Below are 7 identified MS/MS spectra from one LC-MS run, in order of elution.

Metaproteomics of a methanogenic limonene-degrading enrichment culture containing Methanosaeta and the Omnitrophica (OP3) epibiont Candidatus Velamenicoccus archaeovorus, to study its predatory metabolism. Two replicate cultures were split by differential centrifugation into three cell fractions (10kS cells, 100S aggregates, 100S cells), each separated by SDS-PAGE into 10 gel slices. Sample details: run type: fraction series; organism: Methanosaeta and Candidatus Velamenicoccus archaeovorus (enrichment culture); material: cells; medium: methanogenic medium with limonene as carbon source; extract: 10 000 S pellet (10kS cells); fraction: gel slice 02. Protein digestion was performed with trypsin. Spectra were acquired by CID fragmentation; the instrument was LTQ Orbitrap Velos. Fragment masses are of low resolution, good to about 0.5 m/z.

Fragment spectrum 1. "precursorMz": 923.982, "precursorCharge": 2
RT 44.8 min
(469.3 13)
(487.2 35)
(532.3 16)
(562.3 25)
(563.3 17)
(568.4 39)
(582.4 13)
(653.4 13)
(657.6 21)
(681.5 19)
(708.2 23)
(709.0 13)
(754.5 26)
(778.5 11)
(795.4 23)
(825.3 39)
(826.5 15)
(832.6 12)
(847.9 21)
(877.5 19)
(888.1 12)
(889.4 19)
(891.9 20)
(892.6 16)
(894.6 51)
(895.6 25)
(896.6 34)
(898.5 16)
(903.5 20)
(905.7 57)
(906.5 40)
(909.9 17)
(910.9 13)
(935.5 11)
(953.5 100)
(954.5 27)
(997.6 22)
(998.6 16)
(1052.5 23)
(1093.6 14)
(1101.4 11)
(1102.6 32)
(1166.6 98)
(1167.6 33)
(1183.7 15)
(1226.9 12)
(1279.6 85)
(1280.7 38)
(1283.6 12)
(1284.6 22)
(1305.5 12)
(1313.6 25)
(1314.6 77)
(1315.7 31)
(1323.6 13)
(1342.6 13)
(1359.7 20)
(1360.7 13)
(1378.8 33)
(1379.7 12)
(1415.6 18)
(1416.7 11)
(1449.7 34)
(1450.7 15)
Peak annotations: b6 = 469.3; b7 = 568.4; y5 = 653.4; b8 = 681.5; y6 = 754.5; b9-NH3 = 778.5; y7 = 825.3; y7 iso1 = 826.5; b10-NH3 = 877.5; b10 = 894.6; b10 iso1 = 895.6; y8 = 896.6; y9 = 953.5; y9 iso1 = 954.5; y10 = 1052.5; b13 = 1093.6; y11 = 1166.6; y11 iso1 = 1167.6; y12 = 1279.6; y12 iso1 = 1280.7; b15 = 1323.6; y13 = 1378.8; y13 iso1 = 1379.7; y14 = 1449.7; y14 iso1 = 1450.7
Likeliest peptide: LAGGVAVINVGAATETEM(+15.99)K - 99%
Mods: oxidation on M18 | Formula: C78H135N21O28S | Bond coverage: 11 of 18

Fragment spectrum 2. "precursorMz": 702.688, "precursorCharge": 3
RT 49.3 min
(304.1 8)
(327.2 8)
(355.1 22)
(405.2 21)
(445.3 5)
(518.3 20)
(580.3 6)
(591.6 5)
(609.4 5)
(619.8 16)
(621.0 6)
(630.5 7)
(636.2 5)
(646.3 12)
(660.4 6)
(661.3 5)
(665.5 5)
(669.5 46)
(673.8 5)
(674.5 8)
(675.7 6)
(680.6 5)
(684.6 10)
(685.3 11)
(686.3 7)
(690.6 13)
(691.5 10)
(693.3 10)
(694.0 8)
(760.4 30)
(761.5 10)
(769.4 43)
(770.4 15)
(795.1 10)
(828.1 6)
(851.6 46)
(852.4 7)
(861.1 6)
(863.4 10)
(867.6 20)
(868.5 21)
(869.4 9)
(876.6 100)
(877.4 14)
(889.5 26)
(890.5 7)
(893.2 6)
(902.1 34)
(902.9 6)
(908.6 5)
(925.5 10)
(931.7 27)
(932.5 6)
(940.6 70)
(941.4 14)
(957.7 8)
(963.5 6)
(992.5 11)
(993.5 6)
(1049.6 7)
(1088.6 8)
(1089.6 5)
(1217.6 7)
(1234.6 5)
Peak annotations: y2 = 304.1; a4 = 327.2; b4 = 355.1; y3 = 405.2; y8++ = 445.3; y4 = 518.3; b12++ = 609.4; y11++ = 619.8; y5 = 646.3; y12-H2O++ = 660.4; y12++ = 669.5; b13++ = 673.8; y6-H2O = 685.3; b14-H2O++ = 693.3; y7 = 760.4; y7 iso1 = 761.5; b8 = 769.4; b8 iso1 = 770.4; b16++ = 795.1; y15++ = 828.1; b17++ = 851.6; b9 = 868.5; b9 iso1 = 869.4; y16++ = 876.6; y8 = 889.5; y8 iso1 = 890.5; b18++ = 902.1; b10 = 925.5; y18++ = 940.6; b11 = 1088.6; b11 iso1 = 1089.6; b12 = 1217.6
Likeliest peptide: LIGAPPGYVGYEEGGQLTER - 99%
Mods: none | Formula: C94H144N24O31 | Bond coverage: 13 of 19

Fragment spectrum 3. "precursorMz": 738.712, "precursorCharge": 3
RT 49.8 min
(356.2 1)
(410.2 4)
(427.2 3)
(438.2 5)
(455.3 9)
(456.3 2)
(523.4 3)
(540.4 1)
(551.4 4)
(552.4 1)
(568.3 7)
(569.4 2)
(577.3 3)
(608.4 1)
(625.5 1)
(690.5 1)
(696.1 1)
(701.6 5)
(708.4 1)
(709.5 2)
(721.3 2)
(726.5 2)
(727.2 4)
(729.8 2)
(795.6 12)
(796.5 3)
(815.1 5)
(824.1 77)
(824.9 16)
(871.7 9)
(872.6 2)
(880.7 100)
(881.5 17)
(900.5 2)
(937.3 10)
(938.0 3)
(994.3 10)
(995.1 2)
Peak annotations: b5-NH3 = 438.2; b5 = 455.3; b5 iso1 = 456.3; b6-NH3 = 551.4; b6-NH3 iso1 = 552.4; b6 = 568.3; b6 iso1 = 569.4; y12++ = 701.6; b8 = 726.5; y14++ = 795.6; y15++ = 824.1; y16-H2O++ = 871.7; y16++ = 880.7; y17++ = 937.3; y18++ = 994.3
Likeliest peptide: AGVNIIGTSPESIDIAEDREK - 90%
Mods: none | Formula: C93H156N26O36 | Bond coverage: 7 of 20

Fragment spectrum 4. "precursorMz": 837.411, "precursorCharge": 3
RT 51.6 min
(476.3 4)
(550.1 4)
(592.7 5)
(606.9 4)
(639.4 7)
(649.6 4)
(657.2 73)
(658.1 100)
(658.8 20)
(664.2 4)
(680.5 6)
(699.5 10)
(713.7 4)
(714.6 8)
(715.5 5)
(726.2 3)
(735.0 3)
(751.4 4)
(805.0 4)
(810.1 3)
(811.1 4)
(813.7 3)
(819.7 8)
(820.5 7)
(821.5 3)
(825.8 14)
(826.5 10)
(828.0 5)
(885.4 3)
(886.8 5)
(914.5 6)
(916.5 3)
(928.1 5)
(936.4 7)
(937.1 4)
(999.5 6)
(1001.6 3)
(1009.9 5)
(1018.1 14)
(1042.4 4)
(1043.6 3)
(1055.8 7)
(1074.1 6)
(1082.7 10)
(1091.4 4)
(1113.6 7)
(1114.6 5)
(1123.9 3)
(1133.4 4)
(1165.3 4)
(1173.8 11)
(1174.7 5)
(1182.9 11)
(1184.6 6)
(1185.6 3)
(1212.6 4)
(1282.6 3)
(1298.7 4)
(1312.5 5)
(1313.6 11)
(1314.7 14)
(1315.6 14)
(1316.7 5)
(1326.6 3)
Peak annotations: y4 = 476.3; b11++ = 606.9; y5 = 639.4; b6 = 680.5; b13++ = 699.5; y13++ = 735.0; b7 = 751.4; y7 = 885.4; b8 = 914.5; y8 = 999.5; b18++ = 1018.1; b19++ = 1082.7; y9 = 1113.6; y9 iso1 = 1114.6; b21-H2O++ = 1173.8; b21++ = 1182.9; y10 = 1184.6; y10 iso1 = 1185.6; b11 = 1212.6; y11 = 1298.7
Likeliest peptide: HQLLGMAYQGLNANNM(+15.99)VYETVK - 99%
Mods: oxidation on M16 | Formula: C109H172N30O34S2 | Bond coverage: 13 of 21

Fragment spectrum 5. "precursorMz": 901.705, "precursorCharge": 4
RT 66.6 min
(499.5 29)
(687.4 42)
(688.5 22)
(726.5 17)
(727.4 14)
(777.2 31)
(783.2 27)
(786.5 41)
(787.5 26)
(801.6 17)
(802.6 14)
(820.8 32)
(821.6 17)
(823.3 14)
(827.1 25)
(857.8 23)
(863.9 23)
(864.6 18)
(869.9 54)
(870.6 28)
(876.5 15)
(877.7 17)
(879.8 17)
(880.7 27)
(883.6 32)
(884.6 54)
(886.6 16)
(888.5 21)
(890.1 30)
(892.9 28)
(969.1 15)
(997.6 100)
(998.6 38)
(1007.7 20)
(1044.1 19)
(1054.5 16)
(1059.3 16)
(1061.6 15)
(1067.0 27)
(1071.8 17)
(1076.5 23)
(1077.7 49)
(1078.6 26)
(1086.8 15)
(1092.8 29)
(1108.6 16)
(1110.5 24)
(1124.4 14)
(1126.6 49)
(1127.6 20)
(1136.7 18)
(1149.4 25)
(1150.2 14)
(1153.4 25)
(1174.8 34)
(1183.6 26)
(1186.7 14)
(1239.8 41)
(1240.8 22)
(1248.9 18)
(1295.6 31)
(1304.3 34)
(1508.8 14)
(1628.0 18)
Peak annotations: y9++ = 499.5; b7 = 726.5; y7 = 801.6; b9-H2O = 876.5; y9 = 997.6; y9 iso1 = 998.6; y19++ = 1067.0; b21-H2O++ = 1092.8; b11 or y10-H2O = 1108.6; y10 = 1126.6; y10 iso1 = 1127.6; b22++ = 1183.6; y11 or b23++ = 1239.8; y22++ = 1248.9; b24++ = 1304.3
Likeliest peptide: VVLVNSNPATIM(+15.99)TDPQFADATYIEPVTPEVVEK - 90%
Mods: oxidation on M12 | Formula: C161H255N37O54S | Bond coverage: 7 of 32

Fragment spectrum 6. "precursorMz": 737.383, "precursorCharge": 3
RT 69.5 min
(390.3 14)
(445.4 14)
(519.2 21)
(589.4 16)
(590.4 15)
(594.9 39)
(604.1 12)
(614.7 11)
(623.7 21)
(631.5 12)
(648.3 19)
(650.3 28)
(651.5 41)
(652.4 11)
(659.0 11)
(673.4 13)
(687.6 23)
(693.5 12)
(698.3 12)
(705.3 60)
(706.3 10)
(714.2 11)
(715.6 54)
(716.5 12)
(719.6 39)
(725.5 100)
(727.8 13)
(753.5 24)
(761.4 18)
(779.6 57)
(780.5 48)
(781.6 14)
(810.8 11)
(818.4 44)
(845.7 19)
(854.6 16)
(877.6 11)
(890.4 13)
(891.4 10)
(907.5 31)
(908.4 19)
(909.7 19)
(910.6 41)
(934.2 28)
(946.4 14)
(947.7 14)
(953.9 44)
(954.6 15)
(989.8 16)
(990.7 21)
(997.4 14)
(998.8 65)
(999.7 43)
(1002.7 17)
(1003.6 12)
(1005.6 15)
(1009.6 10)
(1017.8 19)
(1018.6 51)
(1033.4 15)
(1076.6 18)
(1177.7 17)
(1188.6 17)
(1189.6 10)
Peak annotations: b11++ = 589.4; b6-NH3 = 631.5; b6 = 648.3; y6 = 705.3; y6 iso1 = 706.3; y13++ = 725.5; b14++ = 753.5; b7 = 761.4; y7 = 818.4; b16-H2O++ = 845.7; b16++ = 854.6; y8 = 946.4; b18++ = 953.9; b9 = 1005.6; b19-H2O++ = 1009.6; b19++ = 1018.6; y9 = 1033.4; b10 = 1076.6; b11 = 1177.7
Likeliest peptide: NPPILILDEATSQLDSQAER - 99%
Mods: none | Formula: C94H156N26O35 | Bond coverage: 11 of 19

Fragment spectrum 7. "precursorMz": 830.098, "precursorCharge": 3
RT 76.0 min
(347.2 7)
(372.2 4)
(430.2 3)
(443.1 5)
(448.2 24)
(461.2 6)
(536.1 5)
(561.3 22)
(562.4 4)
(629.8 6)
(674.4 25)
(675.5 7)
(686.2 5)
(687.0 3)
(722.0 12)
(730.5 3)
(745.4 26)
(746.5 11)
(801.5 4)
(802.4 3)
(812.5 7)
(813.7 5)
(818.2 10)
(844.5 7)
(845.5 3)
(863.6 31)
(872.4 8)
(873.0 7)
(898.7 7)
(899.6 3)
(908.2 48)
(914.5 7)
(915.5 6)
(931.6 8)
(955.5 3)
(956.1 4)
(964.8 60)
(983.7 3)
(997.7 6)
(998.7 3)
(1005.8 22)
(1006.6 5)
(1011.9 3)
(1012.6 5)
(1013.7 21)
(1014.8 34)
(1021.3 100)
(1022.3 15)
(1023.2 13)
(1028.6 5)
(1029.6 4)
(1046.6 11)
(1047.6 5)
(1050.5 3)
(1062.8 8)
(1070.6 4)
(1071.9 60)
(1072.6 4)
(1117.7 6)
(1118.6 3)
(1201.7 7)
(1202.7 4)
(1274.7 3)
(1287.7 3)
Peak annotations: y3 = 347.2; y4 = 448.2; b4 = 461.2; y5 = 561.3; y5 iso1 = 562.4; b13++ = 629.8; y6 = 674.4; y6 iso1 = 675.5; b15++ = 722.0; b7 = 730.5; y7 = 745.4; y7 iso1 = 746.5; b8 = 801.5; b18-H2O++ = 863.6; b18++ = 872.4; b19++ = 908.2; y9 = 931.6; b20-H2O++ = 955.5; b20++ = 964.8; y21-H2O++ = 1005.8; b10 = 1013.7; y21++ = 1014.8; b21++ = 1021.3; y10-H2O = 1028.6; y10 = 1046.6; y10 iso1 = 1047.6; b22-H2O++ = 1062.8; b11 = 1070.6; b22++ = 1071.9; y11 = 1117.7; y11 iso1 = 1118.6; b12 = 1201.7; b12 iso1 = 1202.7; y13 = 1287.7
Likeliest peptide: EM(+15.99)LAPTAAIVGMGLADSVALITDGR - 99%
Mods: oxidation on M2 | Formula: C106H182N28O36S2 | Bond coverage: 15 of 24